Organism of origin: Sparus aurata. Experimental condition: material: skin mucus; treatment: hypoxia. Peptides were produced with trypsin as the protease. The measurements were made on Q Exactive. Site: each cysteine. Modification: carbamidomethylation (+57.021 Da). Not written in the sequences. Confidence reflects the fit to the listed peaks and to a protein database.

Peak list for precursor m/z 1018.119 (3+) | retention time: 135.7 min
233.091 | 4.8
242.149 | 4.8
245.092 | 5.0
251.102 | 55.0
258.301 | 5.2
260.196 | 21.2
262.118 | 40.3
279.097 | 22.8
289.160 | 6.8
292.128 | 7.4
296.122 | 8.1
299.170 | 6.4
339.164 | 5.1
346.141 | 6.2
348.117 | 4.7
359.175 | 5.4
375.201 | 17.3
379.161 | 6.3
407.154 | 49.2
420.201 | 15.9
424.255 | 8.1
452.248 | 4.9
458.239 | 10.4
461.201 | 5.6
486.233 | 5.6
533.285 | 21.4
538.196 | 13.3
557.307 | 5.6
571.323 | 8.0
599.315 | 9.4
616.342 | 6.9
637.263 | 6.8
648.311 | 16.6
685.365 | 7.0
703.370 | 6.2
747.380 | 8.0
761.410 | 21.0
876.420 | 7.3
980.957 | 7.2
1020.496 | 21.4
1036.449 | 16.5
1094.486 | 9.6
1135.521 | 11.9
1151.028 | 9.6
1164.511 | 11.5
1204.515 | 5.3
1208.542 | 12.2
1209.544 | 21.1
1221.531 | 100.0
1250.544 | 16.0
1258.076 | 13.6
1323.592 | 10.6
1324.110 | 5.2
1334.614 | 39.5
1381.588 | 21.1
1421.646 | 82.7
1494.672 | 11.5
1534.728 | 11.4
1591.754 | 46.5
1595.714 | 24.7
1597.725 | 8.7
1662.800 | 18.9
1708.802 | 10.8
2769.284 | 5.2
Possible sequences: {"DYQMVDINDSYLTLMDDSGDTREDLK": 0.99}
Modified residues: none
Chemical formula: C127H198N32O51S2
Calculated mass: 3051.3325 Da
Bonds covered: 15 of 25
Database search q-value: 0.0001
Organism: Sparus aurata
Interpreted peaks: 251.102 a2, 260.196 y2, 279.097 b2, 346.141 internal MVD, 359.175 internal QMV, 379.161 a3, 407.154 b3, 538.196 b4, 637.263 b5, 761.410 y6, 1020.496 y9, 1094.486 y19++, 1135.521 y10, 1151.028 y20++, 1208.542 y21++, 1250.544 y11, 1258.076 y22++, 1323.592 y23++, 1381.588 y12, 1494.672 y13, 1595.714 y14, 1708.802 y15
Probable second peptide in the scan: FNLAGLSIGQCEVDIMNR (2+, m/z 1019.00): 262.118 b2, 289.160 y2, 375.201 b3, 420.201 y3, 533.285 y4, 616.342 b6, 648.311 y5, 703.370 b7, 747.380 y6, 876.420 y7, 1036.449 y8, 1164.511 y9, 1221.531 y10, 1334.614 y11, 1421.646 y12, 1534.728 y13, 1591.754 y14, 1662.800 y15